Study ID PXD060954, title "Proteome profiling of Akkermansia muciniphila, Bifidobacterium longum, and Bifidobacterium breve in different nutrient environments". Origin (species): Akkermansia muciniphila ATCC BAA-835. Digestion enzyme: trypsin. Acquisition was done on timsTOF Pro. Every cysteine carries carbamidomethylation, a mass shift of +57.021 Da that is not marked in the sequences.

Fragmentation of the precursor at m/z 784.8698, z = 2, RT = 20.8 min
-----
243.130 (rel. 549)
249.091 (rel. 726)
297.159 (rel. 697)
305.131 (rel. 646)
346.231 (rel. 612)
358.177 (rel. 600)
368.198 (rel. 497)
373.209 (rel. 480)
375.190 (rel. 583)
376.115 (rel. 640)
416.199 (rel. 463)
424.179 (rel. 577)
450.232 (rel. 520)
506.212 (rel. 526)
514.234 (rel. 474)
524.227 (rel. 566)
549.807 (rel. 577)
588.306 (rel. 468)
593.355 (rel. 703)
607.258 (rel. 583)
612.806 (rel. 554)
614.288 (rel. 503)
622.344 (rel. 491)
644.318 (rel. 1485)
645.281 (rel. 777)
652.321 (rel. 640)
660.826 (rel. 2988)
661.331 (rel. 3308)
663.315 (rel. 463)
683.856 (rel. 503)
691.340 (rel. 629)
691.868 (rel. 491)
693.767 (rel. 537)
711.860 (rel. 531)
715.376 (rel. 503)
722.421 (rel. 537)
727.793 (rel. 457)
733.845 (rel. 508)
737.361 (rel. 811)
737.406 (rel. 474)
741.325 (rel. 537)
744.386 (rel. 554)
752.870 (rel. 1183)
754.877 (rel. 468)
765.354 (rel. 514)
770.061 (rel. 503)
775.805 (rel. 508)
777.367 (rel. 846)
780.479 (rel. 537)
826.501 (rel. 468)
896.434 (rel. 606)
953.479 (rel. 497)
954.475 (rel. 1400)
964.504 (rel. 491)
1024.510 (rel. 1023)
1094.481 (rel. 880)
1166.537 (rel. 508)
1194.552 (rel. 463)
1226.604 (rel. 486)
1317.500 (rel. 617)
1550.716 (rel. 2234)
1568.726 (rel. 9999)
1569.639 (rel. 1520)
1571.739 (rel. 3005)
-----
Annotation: {"249.09": "b2+", "652.32": "y12-NH3++", "660.83": "y12++", "661.33": "y12++ M+1", "896.43": "y7+", "953.48": "y8+", "1024.51": "y9+"}
Ranked matches:
  M[+15.9949]TPAQAGCFLMGLR	0.90
Modified residues: oxidation on M1
Formula: C66H109N19O19S3
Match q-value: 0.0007
Source protein: Anthranilate phosphoribosyltransferase (trpD, B2ULG6)
Organism: Akkermansia muciniphila
Neutral mass: 1567.725 Da
Stretches of unproven order: M1-T2, P3-Q5, C8-R14